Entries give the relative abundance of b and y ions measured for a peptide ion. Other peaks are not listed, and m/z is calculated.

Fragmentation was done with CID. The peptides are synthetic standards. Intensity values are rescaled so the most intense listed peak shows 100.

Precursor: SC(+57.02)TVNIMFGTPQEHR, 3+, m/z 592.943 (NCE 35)
765.380;100.0[y13^2]  714.856;21.4[y12^2]  665.322;19.7[y11^2]  666.332;8.0[y5]  248.070;6.3[b2]  551.759;6.2[y9^2]
486.238;2.5[y8^2]  608.301;1.8[y10^2]  767.379;1.8[y6]  824.401;1.8[y7]  333.670;1.6[y5^2]  349.118;1.6[b3]
675.313;1.3[b6]  412.704;1.2[y7^2]  971.469;1.2[y8]  806.354;0.9[b7]  569.279;0.8[y4]  384.193;0.7[y6^2]
845.395;0.7[y14^2]  562.229;0.7[b5]  448.186;0.5[b4]  312.178;0.4[y2]  1102.510;0.4[y9]  953.422;0.3[b8]
441.220;0.3[y3]  1010.443;0.2[b9]  175.119;0.2[y1]  801.856;0.1[b14^2]  1111.491;0.1[b10]  221.114;0.1[y3^2]
285.143;0.1[y4^2]  1215.594;0.1[y10]  1465.645;0.1[b13]  1208.544;0.1[b11]

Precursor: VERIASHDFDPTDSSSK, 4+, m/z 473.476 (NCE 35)
465.200;100.0[y13^3]  585.781;40.5[b10^2]  456.890;36.6[b12^3]  523.236;18.9[y5]  408.209;11.7[y4]  634.307;11.6[b11^2]
454.733;10.4[b8^2]  390.856;9.7[b10^3]  524.243;6.4[b14^3]  412.511;6.0[y11^3]  656.373;5.1[b6]  397.219;4.9[b7^2]
684.831;4.8[b12^2]  352.514;4.7[b9^3]  321.177;3.6[y3]  361.172;3.3[y7^2]  569.341;3.3[b5]  495.232;3.2[b13^3]
528.267;2.5[b9^2]  423.207;2.3[b11^3]  262.122;2.1[y5^2]  549.733;1.2[y10^2]  229.118;1.1[b2]  721.336;1.1[y7]
234.145;1.0[y2]  624.284;1.0[y6]  385.219;1.0[b3]  742.344;1.0[b13^2]  554.929;0.9[y15^3]  418.685;0.9[y8^2]
498.303;0.9[b4]  303.491;0.9[b8^3]  582.264;0.8[b16^3]  618.262;0.8[y11^2]  1170.554;0.7[b10]  147.113;0.7[y1]
553.253;0.7[b15^3]  793.432;0.6[b7]  285.174;0.6[b5^2]  312.645;0.6[y6^2]  328.690;0.6[b6^2]  597.943;0.5[y16^3]
502.895;0.4[y14^3]  204.608;0.3[y4^2]  661.778;0.3[y12^2]  193.113;0.3[b3^2]  492.219;0.2[y9^2]  908.458;0.2[b8]
697.297;0.2[y13^2]  1055.527;0.2[b9]  161.092;0.2[y3^2]  265.149;0.1[b7^3]  785.860;0.1[b14^2]  836.363;0.1[y8]
829.376;0.1[b15^2]  872.892;0.1[b16^2]  831.890;0.1[y15^2]  896.411;0.1[y16^2]

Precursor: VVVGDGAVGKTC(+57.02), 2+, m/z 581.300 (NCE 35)
465.213;100.0[y4]  482.232;95.4[y10^2]  697.388;62.0[b8]  963.456;57.1[y10]  864.388;55.1[y9]  564.281;50.0[y5]
692.340;31.6[y7]  598.320;29.5[b7]  983.552;29.4[b11]  882.504;26.8[b10]  280.096;22.4[y2]  199.144;17.7[b2]
470.261;15.4[b5]  807.367;15.2[y8]  408.191;14.6[y3]  635.318;12.2[y6]  754.409;11.9[b9]  298.213;8.8[b3]
179.048;7.4[y1]  527.282;5.9[b6]  531.766;3.7[y11^2]  355.234;3.7[b4]  492.280;1.3[b11^2]  1062.525;0.8[y11]
432.698;0.4[y9^2]  318.163;0.1[y6^2]  404.187;0.1[y8^2]

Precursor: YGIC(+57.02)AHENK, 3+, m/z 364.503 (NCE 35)
464.719;100.0[y8^2]  436.208;33.4[y7^2]  379.666;17.1[y6^2]  351.655;16.3[b6^2]  147.113;11.8[y1]  416.176;7.8[b7^2]
221.092;7.3[b2]  261.156;4.9[y2]  334.176;4.2[b3]  494.207;3.9[b4]  131.081;3.1[y2^2]  527.257;2.5[y4]
758.325;2.2[y6]  264.132;2.0[y4^2]  598.294;1.9[y5]  299.651;1.6[y5^2]  390.198;1.4[y3]  702.303;0.8[b6]
195.603;0.2[y3^2]  831.345;0.1[b7]